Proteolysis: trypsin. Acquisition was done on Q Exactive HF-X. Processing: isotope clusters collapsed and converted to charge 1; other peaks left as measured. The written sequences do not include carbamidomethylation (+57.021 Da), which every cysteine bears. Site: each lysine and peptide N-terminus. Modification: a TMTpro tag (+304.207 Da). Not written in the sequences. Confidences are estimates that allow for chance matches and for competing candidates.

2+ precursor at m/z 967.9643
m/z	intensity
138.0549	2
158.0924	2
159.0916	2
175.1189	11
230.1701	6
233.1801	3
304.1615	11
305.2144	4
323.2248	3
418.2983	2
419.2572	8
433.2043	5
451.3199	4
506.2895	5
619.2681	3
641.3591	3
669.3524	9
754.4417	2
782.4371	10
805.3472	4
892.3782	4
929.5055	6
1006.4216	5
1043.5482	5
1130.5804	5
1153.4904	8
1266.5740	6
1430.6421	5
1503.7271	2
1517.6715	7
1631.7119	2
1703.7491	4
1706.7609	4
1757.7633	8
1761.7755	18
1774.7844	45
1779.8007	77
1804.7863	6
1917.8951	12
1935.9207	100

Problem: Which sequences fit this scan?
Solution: NSYLFNSWGEEER (99%)

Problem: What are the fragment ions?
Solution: 158.0924 (y1-NH3); 159.0916 (Imm-W); 175.1189 (y1); 304.1615 (y2); 305.2144 (tag ion); 419.2572 (b1); 433.2043 (y3); 506.2895 (b2); 619.2681 (y5); 641.3591 (a3); 669.3524 (b3); 754.4417 (a4); 782.4371 (b4); 805.3472 (y6); 892.3782 (y7); 929.5055 (b5); 1006.4216 (y8); 1043.5482 (b6); 1130.5804 (b7); 1153.4904 (y9); 1266.5740 (y10)

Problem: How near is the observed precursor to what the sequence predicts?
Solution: Error +0.5 ppm vs. calculated m/z 967.9638.